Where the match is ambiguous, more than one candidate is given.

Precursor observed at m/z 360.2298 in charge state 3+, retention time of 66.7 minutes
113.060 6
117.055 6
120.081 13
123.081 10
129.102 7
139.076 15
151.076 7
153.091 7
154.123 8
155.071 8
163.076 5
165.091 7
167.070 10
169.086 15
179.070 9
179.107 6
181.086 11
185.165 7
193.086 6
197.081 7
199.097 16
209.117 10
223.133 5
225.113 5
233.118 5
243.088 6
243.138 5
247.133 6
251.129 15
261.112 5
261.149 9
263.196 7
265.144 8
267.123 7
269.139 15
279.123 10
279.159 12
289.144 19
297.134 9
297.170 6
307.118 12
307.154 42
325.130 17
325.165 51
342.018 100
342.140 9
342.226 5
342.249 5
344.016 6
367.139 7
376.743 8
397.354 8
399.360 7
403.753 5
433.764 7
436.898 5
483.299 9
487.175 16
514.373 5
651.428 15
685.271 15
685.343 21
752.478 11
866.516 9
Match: LVNTHRLLL, probable
Mods: none; Formula: C49H87N15O12; Calculated mass: 1077.6659 Da; Bond coverage: 5 of 8; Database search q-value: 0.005; Protein: Ras GTPase-activating-like protein IQGAP3 (IQGAP3, Q86VI3); Protein positions: 1286-1294; Measured neutral mass: 1077.668 Da; Stretches of unproven order: R6-L9
Ions assigned:
651.428: y5
752.478: y6
866.516: y7
483.299: y8++
376.743: y6++
185.165: a2
433.764: y7++
514.373: y4

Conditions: Sample species: Homo sapiens. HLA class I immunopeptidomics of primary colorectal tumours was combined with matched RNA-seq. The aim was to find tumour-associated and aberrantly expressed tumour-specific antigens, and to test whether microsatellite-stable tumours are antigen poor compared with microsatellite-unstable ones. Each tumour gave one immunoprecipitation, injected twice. Sample conditions: material: primary tumor tissue (colon); clinical group: colorectal adenocarcinoma; extract: HLA class I peptides (W6/32 immunoprecipitation). Was there a digestion step? No, the peptides were measured without protease treatment. The instrument was Orbitrap Ascend.